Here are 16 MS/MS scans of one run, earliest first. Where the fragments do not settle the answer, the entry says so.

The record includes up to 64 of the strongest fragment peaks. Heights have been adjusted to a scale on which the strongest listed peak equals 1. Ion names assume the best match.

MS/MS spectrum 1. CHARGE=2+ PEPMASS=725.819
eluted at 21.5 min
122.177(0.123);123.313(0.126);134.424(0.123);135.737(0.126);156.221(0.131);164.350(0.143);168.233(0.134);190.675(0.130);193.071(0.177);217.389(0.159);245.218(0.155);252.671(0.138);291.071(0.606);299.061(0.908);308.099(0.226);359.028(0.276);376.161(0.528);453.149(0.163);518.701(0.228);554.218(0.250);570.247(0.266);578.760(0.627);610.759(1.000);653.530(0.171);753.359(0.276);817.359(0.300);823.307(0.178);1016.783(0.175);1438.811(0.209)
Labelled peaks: -
Sequences that fit: no reliable match

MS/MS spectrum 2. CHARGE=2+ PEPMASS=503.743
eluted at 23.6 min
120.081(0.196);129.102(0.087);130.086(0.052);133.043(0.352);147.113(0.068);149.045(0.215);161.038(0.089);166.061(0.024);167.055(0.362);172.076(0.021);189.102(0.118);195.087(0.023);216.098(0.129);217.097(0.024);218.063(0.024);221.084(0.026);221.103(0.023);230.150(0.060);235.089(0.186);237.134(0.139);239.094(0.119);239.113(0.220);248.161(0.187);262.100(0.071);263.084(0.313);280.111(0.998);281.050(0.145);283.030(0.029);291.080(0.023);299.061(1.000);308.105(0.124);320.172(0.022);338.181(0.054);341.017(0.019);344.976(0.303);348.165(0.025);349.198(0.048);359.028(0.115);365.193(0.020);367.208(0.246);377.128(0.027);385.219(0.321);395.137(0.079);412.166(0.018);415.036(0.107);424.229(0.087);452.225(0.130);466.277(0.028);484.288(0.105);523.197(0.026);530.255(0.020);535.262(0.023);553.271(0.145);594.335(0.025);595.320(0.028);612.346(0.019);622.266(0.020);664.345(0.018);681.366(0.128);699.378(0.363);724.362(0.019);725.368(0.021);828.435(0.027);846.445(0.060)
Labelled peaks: 120.08 is Imm-F | 129.10 is y1-H2O | 130.09 is y1-NH3 | 133.04 is a1 | 147.11 is y1 | 216.10 is int. SQ | 221.10 is int. HT-H2O | 230.15 is y2-H2O | 237.13 is int. VH | 239.11 is int. HT | 248.16 is y2 | 280.11 is a2 | 308.11 is b2 | 320.17 is int. VHT-H2O | 338.18 is int. VHT | 365.19 is int. QVH | 367.21 is y3-H2O | 377.13 is b3-H2O | 385.22 is y3 | 395.14 is b3 | 452.23 is int. SQVH | 466.28 is y4-H2O | 484.29 is y4 | 523.20 is b4 | 594.34 is y5-H2O | 595.32 is y5-NH3 | 612.35 is y5 | 622.27 is b5 | 681.37 is y6-H2O | 699.38 is y6 | 828.44 is y7-H2O | 846.45 is y7
Sequences that fit:
1. C(cam)FSQVHTK (high, 99%)
Mods: carbamidomethylation on C1

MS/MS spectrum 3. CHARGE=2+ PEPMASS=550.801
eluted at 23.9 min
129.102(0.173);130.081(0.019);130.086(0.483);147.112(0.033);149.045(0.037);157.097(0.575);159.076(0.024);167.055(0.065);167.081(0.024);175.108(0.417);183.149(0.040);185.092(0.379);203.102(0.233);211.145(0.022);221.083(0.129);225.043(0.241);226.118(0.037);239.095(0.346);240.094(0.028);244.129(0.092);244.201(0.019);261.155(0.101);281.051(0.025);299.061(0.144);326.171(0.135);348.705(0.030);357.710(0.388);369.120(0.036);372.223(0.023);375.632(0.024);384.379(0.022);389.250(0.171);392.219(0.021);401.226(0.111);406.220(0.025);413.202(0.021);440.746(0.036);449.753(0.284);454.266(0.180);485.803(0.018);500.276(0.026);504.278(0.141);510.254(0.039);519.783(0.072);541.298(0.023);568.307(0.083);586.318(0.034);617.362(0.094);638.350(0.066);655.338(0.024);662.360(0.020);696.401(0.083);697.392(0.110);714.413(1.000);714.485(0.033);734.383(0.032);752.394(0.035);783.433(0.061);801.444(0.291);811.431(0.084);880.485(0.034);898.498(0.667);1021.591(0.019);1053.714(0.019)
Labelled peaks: 129.10 is y1-H2O | 130.09 is y1-NH3 | 147.11 is y1 | 175.11 is a2 | 183.15 is int. PL-CO | 185.09 is b2-H2O | 203.10 is b2 | 211.15 is int. PL | 244.13 is y2-NH3 | 261.16 is y2 | 326.17 is int. PLD | 348.71 is y6-H2O 2+ | 357.71 is y6 2+ | 372.22 is y3-NH3 | 389.25 is y3 | 392.22 is y7-H2O 2+ | 401.23 is y7 2+ | 413.20 is int. SPLD | 440.75 is y8-H2O 2+ | 449.75 is y8 2+ | 454.27 is int. PLDK | 500.28 is y9 2+ | 504.28 is y4 | 510.25 is int. PSPLD | 568.31 is int. PLDKN | 617.36 is y5 | 638.35 is int. PSPLDK | 696.40 is y6-H2O | 697.39 is y6-NH3 | 714.41 is y6 | 783.43 is y7-H2O | 801.44 is y7 | 880.49 is y8-H2O | 898.50 is y8
Sequences that fit:
1. TTPSPLDKNK (high, 99%)
Mods: none

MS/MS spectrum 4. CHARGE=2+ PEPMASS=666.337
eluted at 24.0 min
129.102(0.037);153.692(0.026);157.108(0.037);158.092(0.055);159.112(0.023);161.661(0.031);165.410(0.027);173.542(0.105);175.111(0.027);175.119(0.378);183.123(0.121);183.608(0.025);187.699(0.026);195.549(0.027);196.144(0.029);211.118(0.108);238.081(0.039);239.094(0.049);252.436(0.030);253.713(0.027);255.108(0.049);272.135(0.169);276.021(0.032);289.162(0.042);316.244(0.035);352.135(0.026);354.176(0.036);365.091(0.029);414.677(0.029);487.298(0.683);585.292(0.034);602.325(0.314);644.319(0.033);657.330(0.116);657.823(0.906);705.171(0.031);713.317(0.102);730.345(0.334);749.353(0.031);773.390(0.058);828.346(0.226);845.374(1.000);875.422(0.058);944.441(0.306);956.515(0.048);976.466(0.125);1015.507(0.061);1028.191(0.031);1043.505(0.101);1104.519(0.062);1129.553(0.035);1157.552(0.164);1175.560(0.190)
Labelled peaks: 157.11 is y1-H2O | 158.09 is y1-NH3 | 175.12 is y1 | 211.12 is b2-NH3 | 272.14 is y2-NH3 | 289.16 is y2 | 414.68 is b8-NH3 2+ | 487.30 is y4 | 585.29 is y5-NH3 | 602.33 is y5 | 657.33 is precursor-H2O 2+ | 657.82 is precursor-NH3 2+ | 713.32 is b7-NH3 | 730.35 is b7 | 828.35 is b8-NH3 | 845.37 is b8 | 875.42 is y8 | 944.44 is b9 | 976.47 is y9 | 1043.51 is b10 | 1104.52 is y10 | 1129.55 is a11 | 1157.55 is b11 | 1175.56 is y11
Sequences that fit:
1. RAQTSADDVVNR (high, 99%)
Mods: none

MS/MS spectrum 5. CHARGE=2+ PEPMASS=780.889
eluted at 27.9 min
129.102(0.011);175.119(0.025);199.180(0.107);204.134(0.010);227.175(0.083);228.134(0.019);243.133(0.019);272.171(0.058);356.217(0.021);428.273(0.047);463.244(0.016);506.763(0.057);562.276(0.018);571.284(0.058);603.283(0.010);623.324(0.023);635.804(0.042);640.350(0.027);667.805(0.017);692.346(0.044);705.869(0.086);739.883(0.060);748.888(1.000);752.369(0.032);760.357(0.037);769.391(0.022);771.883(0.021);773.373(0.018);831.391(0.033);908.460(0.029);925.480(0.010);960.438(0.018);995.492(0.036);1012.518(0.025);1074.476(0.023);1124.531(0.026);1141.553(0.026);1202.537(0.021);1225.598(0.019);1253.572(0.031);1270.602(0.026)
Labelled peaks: 175.12 is y1 | 199.18 is a2 | 227.18 is b2 | 272.17 is y2 | 356.22 is b3 | 428.27 is y3 | 571.28 is y10-CH4SO 2+ | 603.28 is y10 2+ | 635.80 is y11-CH4SO 2+ | 640.35 is y5-CH4SO | 667.81 is y11 2+ | 748.89 is precursor-CH4SO 2+ | 769.39 is y6-CH4SO | 771.88 is precursor-H2O 2+ | 925.48 is y8-CH4SO | 1012.52 is y9-CH4SO | 1141.55 is y10-CH4SO | 1225.60 is b11-CH4SO | 1270.60 is y11-CH4SO
Sequences that fit:
1. LLEESGVEM(ox)ERPR (fairly high, 90%)
Mods: oxidation on M9

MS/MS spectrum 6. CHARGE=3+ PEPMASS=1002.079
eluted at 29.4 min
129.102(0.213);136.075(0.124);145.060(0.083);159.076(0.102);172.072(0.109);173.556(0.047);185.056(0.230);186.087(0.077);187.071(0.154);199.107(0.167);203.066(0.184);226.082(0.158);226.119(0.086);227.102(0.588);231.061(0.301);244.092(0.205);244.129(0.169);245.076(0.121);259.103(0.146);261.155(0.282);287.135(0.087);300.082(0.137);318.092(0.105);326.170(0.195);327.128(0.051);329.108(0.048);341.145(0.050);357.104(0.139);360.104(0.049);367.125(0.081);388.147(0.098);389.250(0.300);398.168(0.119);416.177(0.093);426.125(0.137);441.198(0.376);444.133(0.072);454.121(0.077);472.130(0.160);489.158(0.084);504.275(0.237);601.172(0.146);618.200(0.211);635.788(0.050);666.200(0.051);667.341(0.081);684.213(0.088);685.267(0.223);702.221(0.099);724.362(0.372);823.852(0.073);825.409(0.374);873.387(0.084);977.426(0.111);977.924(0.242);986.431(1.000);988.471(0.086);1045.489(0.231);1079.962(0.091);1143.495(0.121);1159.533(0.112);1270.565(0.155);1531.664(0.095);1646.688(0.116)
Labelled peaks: 129.10 is y1-H2O | 136.08 is Imm-Y | 145.06 is int. SG | 159.08 is int. TG | 172.07 is int. GN | 186.09 is int. GAG | 187.07 is int. GE | 199.11 is int. EP-CO | 203.07 is a2 | 226.08 is int. NE-H2O | 227.10 is int. EP | 231.06 is b2 | 244.09 is int. NE | 244.13 is y2-NH3 | 245.08 is int. DE | 259.10 is int. SGN | 261.16 is y2 | 287.14 is int. TGAG | 300.08 is b3-H2O | 318.09 is b3 | 326.17 is int. PEV | 357.10 is b4-H2O | 360.10 is int. DED | 388.15 is int. SGNE | 389.25 is y3 | 441.20 is int. PEVD | 472.13 is b5-NH3 | 489.16 is b5 | 504.28 is y4 | 601.17 is b6-NH3 | 618.20 is b6 | 635.79 is y11-NH3 2+ | 667.34 is y5 | 685.27 is int. PEVDED | 702.22 is b7-NH3 | 724.36 is y6 | 823.85 is y14 2+ | 825.41 is y7 | 873.39 is y15 2+ | 977.43 is y17-H2O 2+ | 977.92 is y17-NH3 2+ | 986.43 is y17 2+ | 988.47 is y8 | 1045.49 is y9 | 1143.50 is y21 2+ | 1159.53 is y10 | 1270.57 is y11-NH3 | 1531.66 is y13 | 1646.69 is y14
Sequences that fit:
1. DDSGNETGAGEPEVDEDQNGYTGYDKNK (high, 99%)
Mods: none

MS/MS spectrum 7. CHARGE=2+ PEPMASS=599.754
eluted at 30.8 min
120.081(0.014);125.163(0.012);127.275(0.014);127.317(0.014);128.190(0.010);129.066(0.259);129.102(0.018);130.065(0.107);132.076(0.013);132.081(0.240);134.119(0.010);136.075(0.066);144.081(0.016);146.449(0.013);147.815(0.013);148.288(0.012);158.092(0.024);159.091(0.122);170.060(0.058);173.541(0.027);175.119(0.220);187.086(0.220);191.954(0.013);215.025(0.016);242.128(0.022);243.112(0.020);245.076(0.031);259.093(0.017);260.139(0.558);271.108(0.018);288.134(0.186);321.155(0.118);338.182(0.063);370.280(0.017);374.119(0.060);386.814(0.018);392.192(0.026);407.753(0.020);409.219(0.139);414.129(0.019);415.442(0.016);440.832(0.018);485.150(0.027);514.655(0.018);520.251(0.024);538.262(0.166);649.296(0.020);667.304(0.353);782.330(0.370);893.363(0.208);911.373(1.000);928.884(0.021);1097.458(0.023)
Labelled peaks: 136.08 is Imm-Y | 158.09 is y1-NH3 | 159.09 is Imm-W | 175.12 is y1 | 245.08 is int. ED | 259.09 is int. EE | 260.14 is a2 | 288.13 is b2 | 321.16 is y2-NH3 | 338.18 is y2 | 374.12 is int. EDE | 392.19 is y3-NH3 | 409.22 is y3 | 520.25 is y4-H2O | 538.26 is y4 | 649.30 is y5-H2O | 667.30 is y5 | 782.33 is y6 | 893.36 is y7-H2O | 911.37 is y7 | 1097.46 is y8
Sequences that fit:
1. TWEDEEAYR (high, 99%)
Mods: none

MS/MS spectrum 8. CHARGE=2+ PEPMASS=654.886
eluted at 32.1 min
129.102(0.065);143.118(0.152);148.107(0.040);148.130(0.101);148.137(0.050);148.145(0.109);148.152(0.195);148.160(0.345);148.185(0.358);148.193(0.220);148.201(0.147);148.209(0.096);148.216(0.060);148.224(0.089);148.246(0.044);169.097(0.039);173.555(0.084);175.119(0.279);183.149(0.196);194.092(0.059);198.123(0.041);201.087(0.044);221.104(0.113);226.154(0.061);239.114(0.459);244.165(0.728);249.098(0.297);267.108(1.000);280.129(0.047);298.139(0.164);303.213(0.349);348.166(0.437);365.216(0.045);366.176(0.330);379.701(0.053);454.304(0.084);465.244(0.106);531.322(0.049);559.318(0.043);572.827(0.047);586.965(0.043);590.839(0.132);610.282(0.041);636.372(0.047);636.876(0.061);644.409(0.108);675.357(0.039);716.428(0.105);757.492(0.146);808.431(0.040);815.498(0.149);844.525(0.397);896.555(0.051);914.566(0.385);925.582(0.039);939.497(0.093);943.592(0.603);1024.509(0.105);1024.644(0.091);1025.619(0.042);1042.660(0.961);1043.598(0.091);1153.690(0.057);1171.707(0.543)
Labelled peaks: 129.10 is y1-H2O | 239.11 is a2 | 249.10 is b2-H2O | 267.11 is b2 | 303.21 is y2 | 348.17 is b3-H2O | 366.18 is b3 | 465.24 is b4 | 531.32 is y4 | 572.83 is b10-H2O 2+ | 644.41 is y5 | 757.49 is y6 | 844.53 is y7 | 925.58 is y8-H2O | 943.59 is y8 | 1024.64 is y9-H2O | 1042.66 is y9 | 1153.69 is y10-H2O | 1171.71 is y10
Sequences that fit:
1. HEVVSLLLDRK (high, 99%)
Mods: none

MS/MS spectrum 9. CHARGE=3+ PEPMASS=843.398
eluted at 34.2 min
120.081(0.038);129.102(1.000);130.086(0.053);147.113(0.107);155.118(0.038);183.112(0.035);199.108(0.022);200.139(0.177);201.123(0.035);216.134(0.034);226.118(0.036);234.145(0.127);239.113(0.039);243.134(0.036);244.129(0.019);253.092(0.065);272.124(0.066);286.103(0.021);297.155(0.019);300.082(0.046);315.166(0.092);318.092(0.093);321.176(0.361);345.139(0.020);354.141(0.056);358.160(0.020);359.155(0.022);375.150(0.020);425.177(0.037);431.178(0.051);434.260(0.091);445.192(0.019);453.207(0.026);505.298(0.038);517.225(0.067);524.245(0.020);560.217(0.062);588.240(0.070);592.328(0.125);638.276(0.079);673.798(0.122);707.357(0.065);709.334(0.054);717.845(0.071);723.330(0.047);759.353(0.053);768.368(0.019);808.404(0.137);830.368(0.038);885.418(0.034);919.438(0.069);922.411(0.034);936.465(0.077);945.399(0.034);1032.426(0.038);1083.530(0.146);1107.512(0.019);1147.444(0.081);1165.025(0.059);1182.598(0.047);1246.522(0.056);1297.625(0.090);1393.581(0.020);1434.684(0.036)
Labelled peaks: 120.08 is Imm-F | 129.10 is y1-H2O | 130.09 is y1-NH3 | 147.11 is y1 | 183.11 is b2-NH3 | 200.14 is b2 | 201.12 is int. IS | 216.13 is y2-H2O | 234.15 is y2 | 239.11 is int. TH | 243.13 is int. LE | 244.13 is int. KD | 253.09 is int. HD | 297.16 is b3-H2O | 300.08 is int. DSD-H2O | 315.17 is b3 | 318.09 is int. DSD | 321.18 is y3 | 345.14 is int. QTD | 354.14 is int. THD | 358.16 is int. DLE | 375.15 is int. TDSA | 425.18 is int. ATHD | 431.18 is int. DSDL | 434.26 is y4 | 445.19 is int. SDLE | 453.21 is int. THDV | 505.30 is y5 | 517.23 is b5 | 592.33 is y6 | 673.80 is b12 2+ | 707.36 is y7 | 709.33 is y13-NH3 2+ | 717.85 is y13 2+ | 723.33 is b13 2+ | 759.35 is b7 | 768.37 is y14 2+ | 808.40 is y8 | 885.42 is y16 2+ | 919.44 is y9-NH3 | 922.41 is b8 | 936.47 is y9 | 1083.53 is y10 | 1107.51 is y20 2+ | 1165.03 is y21 2+ | 1182.60 is y11 | 1297.63 is y12 | 1434.68 is y13
Sequences that fit:
1. AKDSDLEYATHDVFQTDSAISSK (high, 99%)
Mods: none

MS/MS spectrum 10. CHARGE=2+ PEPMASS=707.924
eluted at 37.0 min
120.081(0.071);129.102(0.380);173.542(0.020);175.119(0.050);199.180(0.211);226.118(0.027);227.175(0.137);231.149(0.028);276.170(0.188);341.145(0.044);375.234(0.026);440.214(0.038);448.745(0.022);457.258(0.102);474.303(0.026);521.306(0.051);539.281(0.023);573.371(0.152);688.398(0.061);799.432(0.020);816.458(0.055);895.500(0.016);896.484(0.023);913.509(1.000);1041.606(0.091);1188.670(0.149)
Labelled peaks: 120.08 is Imm-F | 175.12 is y1 | 199.18 is a2 | 226.12 is int. PQ | 227.18 is b2 | 276.17 is int. FK | 341.15 is int. PQD | 375.23 is y3 | 440.21 is int. PQDV | 448.75 is y8-NH3 2+ | 457.26 is y8 2+ | 474.30 is y4 | 521.31 is y9 2+ | 539.28 is int. PQDVV | 573.37 is y5 | 688.40 is y6 | 799.43 is y7-NH3 | 816.46 is y7 | 895.50 is y8-H2O | 896.48 is y8-NH3 | 913.51 is y8 | 1041.61 is y9 | 1188.67 is y10
Sequences that fit:
1. LIFKPQDVVSIR (high, 99%)
Mods: none

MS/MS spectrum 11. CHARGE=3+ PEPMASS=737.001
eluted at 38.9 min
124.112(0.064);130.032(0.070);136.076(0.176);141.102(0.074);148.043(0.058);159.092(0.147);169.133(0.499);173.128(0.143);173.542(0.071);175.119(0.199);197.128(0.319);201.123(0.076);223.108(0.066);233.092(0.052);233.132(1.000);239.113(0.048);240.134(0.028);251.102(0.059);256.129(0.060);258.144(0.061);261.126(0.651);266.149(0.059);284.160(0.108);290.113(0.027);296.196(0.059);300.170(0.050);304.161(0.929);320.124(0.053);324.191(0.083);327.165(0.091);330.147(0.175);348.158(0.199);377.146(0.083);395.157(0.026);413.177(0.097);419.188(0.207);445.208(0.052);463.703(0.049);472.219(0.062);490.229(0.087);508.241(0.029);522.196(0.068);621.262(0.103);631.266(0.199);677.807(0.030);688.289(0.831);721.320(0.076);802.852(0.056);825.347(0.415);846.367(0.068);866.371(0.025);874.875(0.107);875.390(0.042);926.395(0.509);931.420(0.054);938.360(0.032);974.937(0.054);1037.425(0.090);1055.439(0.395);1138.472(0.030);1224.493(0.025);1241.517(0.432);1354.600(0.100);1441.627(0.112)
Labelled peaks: 136.08 is Imm-Y | 159.09 is Imm-W | 173.13 is int. LS-CO | 175.12 is y1 | 197.13 is b2-CH4SO | 201.12 is int. LS | 223.11 is int. SY-CO | 233.09 is int. SY-H2O | 233.13 is a2 | 239.11 is int. TH | 240.13 is int. SLG-H2O | 251.10 is int. SY | 258.14 is int. SLG | 261.13 is b2 | 284.16 is b3-CH4SO | 300.17 is int. LW | 304.16 is y2 | 330.15 is b3-H2O | 348.16 is b3 | 395.16 is int. GSYS | 413.18 is y7 2+ | 419.19 is y3 | 463.70 is y8 2+ | 621.26 is y10 2+ | 631.27 is y5 | 677.81 is y11 2+ | 688.29 is y6 | 721.32 is y12 2+ | 802.85 is y13 2+ | 825.35 is y7 | 846.37 is y14 2+ | 866.37 is y15-NH3 2+ | 874.88 is y15 2+ | 926.40 is y8 | 931.42 is y16 2+ | 974.94 is y17 2+ | 1037.43 is y9-H2O | 1055.44 is y9 | 1224.49 is y10-NH3 | 1241.52 is y10 | 1354.60 is y11 | 1441.63 is y12
Sequences that fit:
1. M(ox)LSLGSYSLWETHGPDDER (high, 99%)
Mods: oxidation on M1

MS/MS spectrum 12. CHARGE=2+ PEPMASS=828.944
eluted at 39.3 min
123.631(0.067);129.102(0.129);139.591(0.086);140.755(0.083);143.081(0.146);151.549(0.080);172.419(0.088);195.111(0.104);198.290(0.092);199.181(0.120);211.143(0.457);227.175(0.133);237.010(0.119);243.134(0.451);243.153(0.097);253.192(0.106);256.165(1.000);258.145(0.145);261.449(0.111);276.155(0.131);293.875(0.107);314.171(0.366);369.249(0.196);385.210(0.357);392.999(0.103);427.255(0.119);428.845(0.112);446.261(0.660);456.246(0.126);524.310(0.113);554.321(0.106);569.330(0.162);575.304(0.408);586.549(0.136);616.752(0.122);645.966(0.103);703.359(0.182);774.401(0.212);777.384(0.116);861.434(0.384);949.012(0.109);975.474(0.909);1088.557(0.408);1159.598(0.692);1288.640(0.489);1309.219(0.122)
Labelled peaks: 129.10 is y1-H2O | 143.08 is b2 | 199.18 is int. LL-CO | 227.18 is int. LL | 243.13 is int. LE | 256.17 is b3 | 258.15 is y2-H2O | 276.16 is y2 | 314.17 is int. LEA | 369.25 is b4 | 427.26 is int. ALLE | 446.26 is y4 | 569.33 is b6 | 575.30 is y5 | 703.36 is y6 | 774.40 is y7 | 861.43 is y8 | 975.47 is y9 | 1088.56 is y10 | 1159.60 is y11 | 1288.64 is y12
Sequences that fit:
1. AALLEAINSAQEGIEK (high, 99%)
Mods: none

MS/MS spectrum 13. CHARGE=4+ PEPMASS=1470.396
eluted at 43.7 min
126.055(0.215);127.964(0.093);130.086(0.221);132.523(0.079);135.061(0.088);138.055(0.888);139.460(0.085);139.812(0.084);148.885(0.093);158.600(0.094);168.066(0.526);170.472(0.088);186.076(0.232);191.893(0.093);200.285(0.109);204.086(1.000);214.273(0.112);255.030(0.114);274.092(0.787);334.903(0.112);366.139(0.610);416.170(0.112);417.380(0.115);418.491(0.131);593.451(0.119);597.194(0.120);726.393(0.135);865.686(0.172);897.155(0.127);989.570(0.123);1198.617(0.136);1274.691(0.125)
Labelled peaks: -
Sequences that fit: no peptide assigned

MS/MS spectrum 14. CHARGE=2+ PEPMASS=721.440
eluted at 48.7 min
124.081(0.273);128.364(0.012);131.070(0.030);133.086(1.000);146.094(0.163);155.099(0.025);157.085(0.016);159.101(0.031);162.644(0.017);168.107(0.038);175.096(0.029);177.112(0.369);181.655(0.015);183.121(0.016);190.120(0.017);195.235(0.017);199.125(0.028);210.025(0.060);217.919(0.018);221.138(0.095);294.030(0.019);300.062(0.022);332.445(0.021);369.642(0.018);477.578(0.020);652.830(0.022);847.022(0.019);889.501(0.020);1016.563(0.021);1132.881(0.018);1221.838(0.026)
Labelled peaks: -
Sequences that fit: none found

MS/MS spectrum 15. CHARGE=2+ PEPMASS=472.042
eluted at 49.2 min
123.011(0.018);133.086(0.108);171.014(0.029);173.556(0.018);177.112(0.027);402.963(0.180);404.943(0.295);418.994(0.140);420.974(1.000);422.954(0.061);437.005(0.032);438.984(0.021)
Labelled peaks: -
Sequences that fit: no peptide assigned

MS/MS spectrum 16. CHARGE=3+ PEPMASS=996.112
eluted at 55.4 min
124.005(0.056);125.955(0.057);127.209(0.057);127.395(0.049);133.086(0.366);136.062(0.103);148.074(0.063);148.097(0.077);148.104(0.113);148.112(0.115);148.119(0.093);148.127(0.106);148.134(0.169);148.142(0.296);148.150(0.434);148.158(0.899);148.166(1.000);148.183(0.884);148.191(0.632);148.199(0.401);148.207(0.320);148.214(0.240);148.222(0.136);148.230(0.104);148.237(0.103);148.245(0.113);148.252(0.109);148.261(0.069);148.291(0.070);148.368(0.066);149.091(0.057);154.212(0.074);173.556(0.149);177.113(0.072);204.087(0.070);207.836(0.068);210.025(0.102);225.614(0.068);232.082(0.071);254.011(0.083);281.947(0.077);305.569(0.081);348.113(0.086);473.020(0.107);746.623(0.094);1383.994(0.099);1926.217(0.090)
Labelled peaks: -
Sequences that fit: unknown

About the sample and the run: Proteins were cut into peptides with trypsin. Which instrument? Orbitrap Fusion.